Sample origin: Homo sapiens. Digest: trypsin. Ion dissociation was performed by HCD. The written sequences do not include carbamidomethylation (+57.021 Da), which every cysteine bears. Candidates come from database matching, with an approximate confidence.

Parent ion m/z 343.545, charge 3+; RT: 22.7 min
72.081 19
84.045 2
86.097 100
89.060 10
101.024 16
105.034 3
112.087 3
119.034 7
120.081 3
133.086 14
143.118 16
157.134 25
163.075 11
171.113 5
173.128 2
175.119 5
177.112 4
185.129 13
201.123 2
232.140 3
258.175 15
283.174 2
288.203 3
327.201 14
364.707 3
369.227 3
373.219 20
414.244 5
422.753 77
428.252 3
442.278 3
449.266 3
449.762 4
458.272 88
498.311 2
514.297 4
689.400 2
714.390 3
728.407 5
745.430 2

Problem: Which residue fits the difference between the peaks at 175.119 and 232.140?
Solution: Observed 57.021, residue mass 57.021, matched to glycine (G).

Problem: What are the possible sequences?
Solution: LAVTELR(me)GR
Posterior probability: 0.99
Next best: -

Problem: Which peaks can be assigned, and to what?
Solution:
  86.097 immonium L/I
  458.272 y8^2
  422.753 y7^2
  157.134 a2
  373.219 y6^2
  72.081 immonium V
  143.118 internal-AV-28
  258.175 y4^2
  185.129 b2
  175.119 y1
  728.407 y6-17
  414.244 y7-17^2
  171.113 internal-AV
  449.762 y8-17^2
  514.297 internal-TELR(me)
  112.087 immonium R-17
  449.266 y8-18^2
  232.140 y2
  364.707 y6-17^2
  745.430 y6
  84.045 immonium E-18
  201.123 internal-VT
  173.128 internal-VT-28
  498.311 y4-17

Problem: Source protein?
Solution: Peroxisomal ATPase PEX6 (PEX6, Q13608), residues 155 to 163.

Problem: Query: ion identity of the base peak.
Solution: That peak, m/z 86.097, is immonium L/I: the immonium ion of leucine or isoleucine.

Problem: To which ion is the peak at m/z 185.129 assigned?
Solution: m/z 185.129 is due to b2, that is, the first 2 residues (LA), charge 1+.